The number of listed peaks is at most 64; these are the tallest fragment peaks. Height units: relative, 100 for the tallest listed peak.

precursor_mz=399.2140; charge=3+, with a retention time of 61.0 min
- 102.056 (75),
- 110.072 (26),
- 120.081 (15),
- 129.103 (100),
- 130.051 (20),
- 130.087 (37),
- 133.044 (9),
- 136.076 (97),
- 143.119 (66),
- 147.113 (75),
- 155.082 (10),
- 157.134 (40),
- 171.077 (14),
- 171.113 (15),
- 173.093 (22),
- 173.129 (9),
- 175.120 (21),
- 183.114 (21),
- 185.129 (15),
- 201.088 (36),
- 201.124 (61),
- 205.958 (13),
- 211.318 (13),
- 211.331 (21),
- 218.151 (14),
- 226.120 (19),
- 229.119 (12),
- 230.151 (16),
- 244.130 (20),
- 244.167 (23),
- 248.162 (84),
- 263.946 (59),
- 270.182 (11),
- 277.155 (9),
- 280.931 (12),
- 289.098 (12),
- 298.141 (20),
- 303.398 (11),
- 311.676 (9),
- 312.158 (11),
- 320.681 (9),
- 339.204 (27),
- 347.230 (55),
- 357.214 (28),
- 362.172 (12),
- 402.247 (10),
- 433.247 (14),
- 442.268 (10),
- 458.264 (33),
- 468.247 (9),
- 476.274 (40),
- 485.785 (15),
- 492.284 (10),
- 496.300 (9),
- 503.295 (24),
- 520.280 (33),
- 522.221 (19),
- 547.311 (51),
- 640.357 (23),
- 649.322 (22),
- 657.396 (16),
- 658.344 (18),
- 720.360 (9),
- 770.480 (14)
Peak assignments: 102.06 (imm(E)), 129.10 (y1-H2O), 130.09 (y1-NH3), 136.08 (imm(Y)), 147.11 (y1), 173.09 (int EA-CO), 173.13 (int VT-CO), 183.11 (int VT-H2O), 201.09 (int EA), 201.12 (int VT), 226.12 (b2-H2O), 229.12 (int EV), 230.15 (y2-H2O), 244.13 (b2), 248.16 (y2), 277.16 (int LY), 339.20 (b3-H2O), 347.23 (y3), 357.21 (b3), 458.26 (y4-H2O), 476.27 (y4), 492.28 (a4), 520.28 (b4), 547.31 (y5), 649.32 (b5), 658.34 (y6-H2O), 720.36 (b6)
Proposed sequence: DKLYEAEVTK
Assignment confidence: firm, 99%
Other contenders: none
PTMs: none; Chemical formula: C53H86N12O19; Precursor mass error: +5.8 ppm; Backbone bonds with an ion: 8 of 9; Protein match: Aminomethyltransferase (Gcst, Q5BII9); Position in protein: 386-395; Species: Drosophila melanogaster; Neutral mass: 1194.620 Da

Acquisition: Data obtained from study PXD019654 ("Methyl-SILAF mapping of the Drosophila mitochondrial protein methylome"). The sample originates from Drosophila melanogaster. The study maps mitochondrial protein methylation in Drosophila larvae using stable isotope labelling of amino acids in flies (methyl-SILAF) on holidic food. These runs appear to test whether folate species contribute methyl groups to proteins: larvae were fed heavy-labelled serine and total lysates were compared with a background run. The digesting enzyme was trypsin. Precursor fragmentation: HCD.